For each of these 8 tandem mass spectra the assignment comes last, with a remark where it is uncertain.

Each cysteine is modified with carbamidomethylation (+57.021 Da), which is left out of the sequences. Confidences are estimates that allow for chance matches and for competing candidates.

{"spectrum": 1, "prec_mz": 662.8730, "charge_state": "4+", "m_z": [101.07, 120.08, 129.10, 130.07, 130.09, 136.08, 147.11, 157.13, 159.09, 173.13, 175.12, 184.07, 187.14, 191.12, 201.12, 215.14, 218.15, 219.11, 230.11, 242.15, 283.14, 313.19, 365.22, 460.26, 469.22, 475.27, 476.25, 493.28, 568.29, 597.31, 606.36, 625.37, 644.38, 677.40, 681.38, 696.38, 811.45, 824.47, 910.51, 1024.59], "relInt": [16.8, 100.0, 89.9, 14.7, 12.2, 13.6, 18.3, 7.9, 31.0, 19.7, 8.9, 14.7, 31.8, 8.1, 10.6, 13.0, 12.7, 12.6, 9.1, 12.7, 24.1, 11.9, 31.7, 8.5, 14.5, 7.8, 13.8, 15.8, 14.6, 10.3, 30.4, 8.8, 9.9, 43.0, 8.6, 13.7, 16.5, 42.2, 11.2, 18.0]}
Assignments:
- 147.11: y1
- 218.15: y2
- 365.22: y3
- 493.28: y4
- 606.36: y5
- 677.40: y6
- 824.47: y7
- 1024.59: y9
- 215.14: b2
- 625.37: b6
- 313.19: b6 2+
- 811.45: b7
- 910.51: b8
- 129.10: y1-H2O
- 130.09: y1-NH3
- 201.12: y2-NH3
- 475.27: y4-H2O
- 476.25: y4-NH3
- 187.14: a2
- 191.12: internal FA-CO
- 219.11: internal FA
- 230.11: internal TQ
- 242.15: internal LQ
- 283.14: internal PGQ
- 460.26: internal FALQ
- 469.22: internal PGQW
- 568.29: internal PGQWV
- 681.38: internal PGQWVL
- 101.07: Q immonium
- 120.08: F immonium
- 159.09: W immonium
Matches:
* TLKPGQWVLTQGTGGVSLFALQFAK with an M+1 precursor, probability 0.98
Cleavages seen: 12 of 24
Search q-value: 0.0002
Protein's organism: Neurospora crassa

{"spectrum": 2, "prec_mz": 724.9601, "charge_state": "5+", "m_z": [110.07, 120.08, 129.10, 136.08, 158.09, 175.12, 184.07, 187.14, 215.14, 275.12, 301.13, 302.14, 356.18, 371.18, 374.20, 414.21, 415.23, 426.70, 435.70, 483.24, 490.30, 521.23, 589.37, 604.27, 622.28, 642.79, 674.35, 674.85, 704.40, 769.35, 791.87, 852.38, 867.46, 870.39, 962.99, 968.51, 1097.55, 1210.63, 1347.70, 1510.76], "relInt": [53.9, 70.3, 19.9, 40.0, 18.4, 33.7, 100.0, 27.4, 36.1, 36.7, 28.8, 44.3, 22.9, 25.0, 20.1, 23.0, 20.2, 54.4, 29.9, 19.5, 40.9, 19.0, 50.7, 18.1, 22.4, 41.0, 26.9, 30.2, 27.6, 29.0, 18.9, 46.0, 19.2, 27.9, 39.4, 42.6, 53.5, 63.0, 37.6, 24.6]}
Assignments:
- 175.12: y1
- 490.30: y4
- 589.37: y5
- 704.40: y6
- 867.46: y7
- 968.51: y8
- 1097.55: y9
- 1210.63: y10
- 1347.70: y11
- 674.35: y11 2+
- 1510.76: y12
- 962.99: y16 2+
- 275.12: b2
- 374.20: b3
- 521.23: b4
- 622.28: b5
- 769.35: b6
- 870.39: b7
- 435.70: b7 2+
- 642.79: b11 2+
- 791.87: b14 2+
- 158.09: y1-NH3
- 356.18: b3-H2O
- 604.27: b5-H2O
- 852.38: b7-H2O
- 426.70: b7-H2O 2+
- 483.24: b8-H2O 2+
- 187.14: internal TI-CO
- 215.14: internal TI
- 301.13: internal YH
- 302.14: internal SDV
- 414.21: internal IYH
- 110.07: H immonium
- 120.08: F immonium
- 136.08: Y immonium
- 674.85: y11 2+ isotope
Matches:
* HHVM[Oxidation]TFTIEDGLNALSDVIYHLETYDVTTIR with an M+1 precursor, probability 0.98
Cleavages seen: 19 of 30
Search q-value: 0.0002
Protein's organism: Neurospora crassa

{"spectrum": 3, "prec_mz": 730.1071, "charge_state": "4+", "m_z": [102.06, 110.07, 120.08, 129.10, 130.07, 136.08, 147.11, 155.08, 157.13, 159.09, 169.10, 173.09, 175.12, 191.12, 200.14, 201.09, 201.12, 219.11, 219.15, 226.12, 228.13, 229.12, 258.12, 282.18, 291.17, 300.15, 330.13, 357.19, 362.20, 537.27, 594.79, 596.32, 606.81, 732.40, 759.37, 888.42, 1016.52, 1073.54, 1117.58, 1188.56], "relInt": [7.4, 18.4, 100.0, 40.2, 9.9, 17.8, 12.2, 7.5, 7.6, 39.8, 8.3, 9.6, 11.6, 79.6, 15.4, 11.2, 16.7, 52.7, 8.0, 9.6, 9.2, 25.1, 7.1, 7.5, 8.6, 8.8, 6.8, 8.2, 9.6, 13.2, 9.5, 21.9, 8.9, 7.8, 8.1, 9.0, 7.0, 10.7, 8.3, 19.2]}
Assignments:
- 147.11: y1
- 291.17: y3
- 362.20: y4
- 596.32: y6
- 759.37: y7
- 888.42: y8
- 1016.52: y9
- 1073.54: y10
- 537.27: y10 2+
- 1188.56: y11
- 594.79: y11 2+
- 219.11: b2
- 129.10: y1-H2O
- 173.09: y4-NH3 2+
- 191.12: a2
- 169.10: internal PA
- 201.09: internal EA
- 201.12: internal VE-CO
- 229.12: internal VE
- 282.18: internal PAL
- 300.15: internal VEA
- 330.13: internal EAE
- 102.06: E immonium
- 110.07: H immonium
- 120.08: F immonium
- 136.08: Y immonium
- 159.09: W immonium
Matches:
* AFVEAEWSWDKPALVN[Deamidated]GKEYPHASGK, probability 0.90
Cleavages seen: 10 of 25
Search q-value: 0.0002
Protein's organism: Neurospora crassa

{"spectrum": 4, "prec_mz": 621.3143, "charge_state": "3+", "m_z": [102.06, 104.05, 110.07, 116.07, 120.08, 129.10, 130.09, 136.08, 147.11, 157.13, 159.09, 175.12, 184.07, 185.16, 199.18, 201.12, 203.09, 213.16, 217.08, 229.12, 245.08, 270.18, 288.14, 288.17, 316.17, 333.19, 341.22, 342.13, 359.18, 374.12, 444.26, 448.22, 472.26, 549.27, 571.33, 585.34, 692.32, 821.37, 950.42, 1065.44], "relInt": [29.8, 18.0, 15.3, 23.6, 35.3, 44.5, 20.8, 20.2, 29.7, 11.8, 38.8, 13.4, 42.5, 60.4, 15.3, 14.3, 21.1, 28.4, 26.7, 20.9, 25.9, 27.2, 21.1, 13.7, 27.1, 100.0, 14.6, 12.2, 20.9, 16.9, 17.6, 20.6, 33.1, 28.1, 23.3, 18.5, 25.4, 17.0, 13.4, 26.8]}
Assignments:
- 147.11: y1
- 333.19: y2
- 448.22: y3
- 549.27: y4
- 692.32: y5
- 821.37: y6
- 950.42: y7
- 1065.44: y8
- 213.16: b2
- 270.18: b3
- 571.33: b6
- 129.10: y1-H2O
- 130.09: y1-NH3
- 316.17: y2-NH3
- 185.16: a2
- 201.12: internal LD-CO
- 203.09: internal MA
- 217.08: internal TD
- 229.12: internal LD
- 245.08: internal DE
- 288.14: internal GVM
- 359.18: internal GVMA
- 374.12: internal DEE
- 102.06: E immonium
- 104.05: M immonium
- 159.09: W immonium
Matches:
* VLGVMALLDEEE[Methyl]TDWK, probability 0.85
Cleavages seen: 11 of 15
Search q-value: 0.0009
Protein's organism: Neurospora crassa

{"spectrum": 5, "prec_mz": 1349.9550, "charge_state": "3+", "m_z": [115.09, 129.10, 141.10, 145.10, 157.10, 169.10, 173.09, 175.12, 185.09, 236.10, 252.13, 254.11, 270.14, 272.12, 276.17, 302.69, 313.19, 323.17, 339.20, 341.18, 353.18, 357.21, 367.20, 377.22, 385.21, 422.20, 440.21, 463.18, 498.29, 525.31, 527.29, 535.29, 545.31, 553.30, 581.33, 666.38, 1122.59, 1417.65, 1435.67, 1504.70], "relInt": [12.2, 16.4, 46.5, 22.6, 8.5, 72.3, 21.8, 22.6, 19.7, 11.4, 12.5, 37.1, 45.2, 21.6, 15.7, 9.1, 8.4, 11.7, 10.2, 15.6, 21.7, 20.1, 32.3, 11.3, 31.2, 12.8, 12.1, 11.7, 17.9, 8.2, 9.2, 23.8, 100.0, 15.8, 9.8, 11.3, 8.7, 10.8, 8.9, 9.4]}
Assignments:
- 175.12: y1
- 276.17: y2
- 377.22: y3
- 545.31: y5
- 173.09: b2
- 270.14: b3
- 341.18: b4
- 527.29: y5-H2O
- 1435.67: y15-H3PO4
- 252.13: b3-H2O
- 323.17: b4-H2O
- 145.10: a2
- 313.19: a4
- 254.11: internal PSS-H2O
- 272.12: internal PSS
- 353.18: internal PAPS
- 385.21: internal PSSI
- 440.21: internal PAPSS
- 463.18: internal PYSD
- 498.29: internal PSSII
- 553.30: internal PAPSSI
Matches:
* TAPAPSSIITSAPYSDLTETLT[Phospho]KSPTSSSSSSTS[Phospho]PATTR with an M+2 precursor, probability 0.15
* TAPAPSS[Phospho]IITSAPYSDLTETLTKSPTSSSS[Phospho]SSTSPATTR with an M+2 precursor, probability 0.10
* TAPAPSSIITSAPYSDLTETLTKS[Phospho]PTSSSS[Phospho]SSTSPATTR with an M+2 precursor, probability 0.05

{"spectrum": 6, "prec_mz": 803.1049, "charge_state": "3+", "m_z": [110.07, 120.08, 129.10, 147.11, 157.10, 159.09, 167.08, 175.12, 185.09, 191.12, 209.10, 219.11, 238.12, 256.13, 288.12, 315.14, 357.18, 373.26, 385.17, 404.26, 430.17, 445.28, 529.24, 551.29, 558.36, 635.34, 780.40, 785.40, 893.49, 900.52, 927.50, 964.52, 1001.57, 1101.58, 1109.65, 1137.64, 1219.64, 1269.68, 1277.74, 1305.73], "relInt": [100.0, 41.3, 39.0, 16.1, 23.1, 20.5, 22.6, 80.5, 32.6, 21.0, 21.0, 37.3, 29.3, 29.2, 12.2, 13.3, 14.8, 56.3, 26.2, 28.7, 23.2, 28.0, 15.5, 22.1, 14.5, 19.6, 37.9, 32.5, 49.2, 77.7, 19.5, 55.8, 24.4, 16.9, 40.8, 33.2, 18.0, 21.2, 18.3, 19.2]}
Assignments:
- 175.12: y1
- 404.26: y3
- 780.40: y6
- 893.49: y7
- 964.52: y8
- 1101.58: y9
- 551.29: y9 2+
- 1269.68: y11
- 635.34: y11 2+
- 219.11: b2
- 927.50: b9
- 1137.64: b11
- 1305.73: b13
- 191.12: a2
- 1109.65: a11
- 1277.74: a13
- 157.10: internal PS-CO
- 167.08: internal PS-H2O
- 185.09: internal PS
- 209.10: internal AH
- 238.12: internal APS-H2O
- 256.13: internal APS
- 110.07: H immonium
- 120.08: F immonium
Matches:
* FAAPSRPLSPLPAHALFNDKTR with an M+1 precursor, probability 0.90
Cleavages seen: 9 of 21
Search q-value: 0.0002
Protein's organism: Neurospora crassa

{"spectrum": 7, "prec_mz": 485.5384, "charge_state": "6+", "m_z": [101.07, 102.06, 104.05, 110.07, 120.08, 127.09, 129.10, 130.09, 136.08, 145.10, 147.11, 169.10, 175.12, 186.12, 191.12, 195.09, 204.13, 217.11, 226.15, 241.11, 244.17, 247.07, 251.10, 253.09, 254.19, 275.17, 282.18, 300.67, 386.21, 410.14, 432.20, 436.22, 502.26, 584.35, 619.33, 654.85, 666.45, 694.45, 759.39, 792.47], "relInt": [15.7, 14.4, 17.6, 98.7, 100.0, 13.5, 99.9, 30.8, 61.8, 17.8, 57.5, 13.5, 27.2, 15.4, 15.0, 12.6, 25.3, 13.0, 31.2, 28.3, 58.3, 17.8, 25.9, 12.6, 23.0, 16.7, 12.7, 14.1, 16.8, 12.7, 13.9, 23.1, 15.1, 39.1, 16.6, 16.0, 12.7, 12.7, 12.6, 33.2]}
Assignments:
- 147.11: y1
- 244.17: y2
- 247.07: b2
- 410.14: b3
- 129.10: y1-H2O
- 130.09: y1-NH3
- 226.15: y2-H2O
- 195.09: internal HG
- 253.09: internal DH
- 101.07: Q immonium
- 102.06: E immonium
- 104.05: M immonium
- 110.07: H immonium
- 120.08: F immonium
- 136.08: Y immonium
Matches:
* MDYVGPQDDHAHDHGHDHHGFEEPK with an M+1 precursor, probability 0.60

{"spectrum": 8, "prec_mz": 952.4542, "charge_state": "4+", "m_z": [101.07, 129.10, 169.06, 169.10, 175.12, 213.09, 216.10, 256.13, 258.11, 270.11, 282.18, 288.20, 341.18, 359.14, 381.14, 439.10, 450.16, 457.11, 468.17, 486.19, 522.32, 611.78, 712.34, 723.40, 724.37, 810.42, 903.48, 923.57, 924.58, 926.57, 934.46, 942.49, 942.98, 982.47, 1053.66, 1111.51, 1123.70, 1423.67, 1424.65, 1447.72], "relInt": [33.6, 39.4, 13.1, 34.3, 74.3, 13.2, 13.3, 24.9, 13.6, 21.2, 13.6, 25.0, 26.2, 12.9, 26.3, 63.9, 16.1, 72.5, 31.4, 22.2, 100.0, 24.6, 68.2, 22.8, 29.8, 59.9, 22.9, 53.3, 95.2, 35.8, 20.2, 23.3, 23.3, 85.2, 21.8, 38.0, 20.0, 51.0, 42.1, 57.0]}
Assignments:
- 175.12: y1
- 288.20: y2
- 522.32: y4
- 723.40: y6
- 810.42: y7
- 982.47: y9
- 1111.51: y10
- 1423.67: y13
- 712.34: y13 2+
- 611.78: y11-NH3 2+
- 169.06: b2-NH3
- 270.11: b3-NH3
- 486.19: b5-NH3
- 101.07: a1
- 169.10: internal PA
- 213.09: internal PD
- 216.10: internal SQ
- 256.13: internal SPA
- 258.11: internal QE
- 282.18: internal PAL
- 341.18: internal PDK
Matches:
* QGTESPALATSSTPDKPASLAAGNEPSQEGDSSNPHIR with an M+2 precursor, probability 0.50
* QGTESPALATSSTPDKPASLAAGN[Deamidated]EPSQEGDSSNPHIR with an M+1 precursor, probability 0.05

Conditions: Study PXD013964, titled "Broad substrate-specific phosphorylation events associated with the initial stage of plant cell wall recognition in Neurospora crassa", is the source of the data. The sample was taken from Neurospora crassa. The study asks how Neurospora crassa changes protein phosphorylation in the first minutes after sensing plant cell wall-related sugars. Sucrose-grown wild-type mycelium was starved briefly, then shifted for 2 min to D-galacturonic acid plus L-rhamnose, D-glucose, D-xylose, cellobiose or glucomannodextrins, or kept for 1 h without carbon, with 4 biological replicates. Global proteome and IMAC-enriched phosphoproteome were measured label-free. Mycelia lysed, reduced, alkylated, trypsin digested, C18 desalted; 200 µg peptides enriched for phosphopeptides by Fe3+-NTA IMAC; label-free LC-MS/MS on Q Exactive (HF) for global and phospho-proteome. Proteins were cut into peptides with trypsin.